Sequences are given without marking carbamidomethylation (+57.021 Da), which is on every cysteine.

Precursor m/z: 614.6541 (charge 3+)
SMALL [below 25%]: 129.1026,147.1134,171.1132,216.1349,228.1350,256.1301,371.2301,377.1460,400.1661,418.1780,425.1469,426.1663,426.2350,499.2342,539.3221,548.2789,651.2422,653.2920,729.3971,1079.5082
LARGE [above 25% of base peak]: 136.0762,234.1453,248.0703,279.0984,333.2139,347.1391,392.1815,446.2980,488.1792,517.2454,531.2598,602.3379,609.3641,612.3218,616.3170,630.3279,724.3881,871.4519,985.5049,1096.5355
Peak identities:
| m/z | ion |
|---|---|
| 129.1026 | y1-18 |
| 136.0762 | imm. Y |
| 147.1134 | y1 |
| 171.1132 | b2 |
| 216.1349 | y2-18 |
| 228.1350 | int. VQ |
| 234.1453 | y2 |
| 248.0703 | int. SC |
| 279.0984 | int. DY |
| 333.2139 | y3 |
| 347.1391 | int. SCV |
| 371.2301 | b4 |
| 377.1460 | int. NFD |
| 392.1815 | int. DYL |
| 418.1780 | int. GISC |
| 426.1663 | int. FDY |
| 446.2980 | y4 |
| 531.2598 | b5 |
| 548.2789 | y9-18^2 |
| 602.3379 | a6 |
| 609.3641 | y5 |
| 612.3218 | b6-18 |
| 630.3279 | b6 |
| 724.3881 | y6 |
| 729.3971 | b7 |
| 871.4519 | y7 |
| 985.5049 | y8 |
| 1096.5355 | y9-17 |
Interpretation: LGISCVVQNFDYLVSK (high)
Calculated monoisotopic mass: 1840.9393 Da; Mass error: +0.6 ppm; Intensity explained: 79%; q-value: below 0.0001; Source protein: DHHA2 domain-containing protein (FUG_LOCUS89272, A0A4E9DNE1); Residues: 267-282; Species: Gibberella zeae; Neutral mass: 1840.940 Da

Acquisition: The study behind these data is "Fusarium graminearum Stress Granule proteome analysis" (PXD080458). The sample was obtained from Fusarium graminearum. The sample: extract: stress granule-enriched fraction. The sample was digested using trypsin. Note that the instrument was Q Exactive.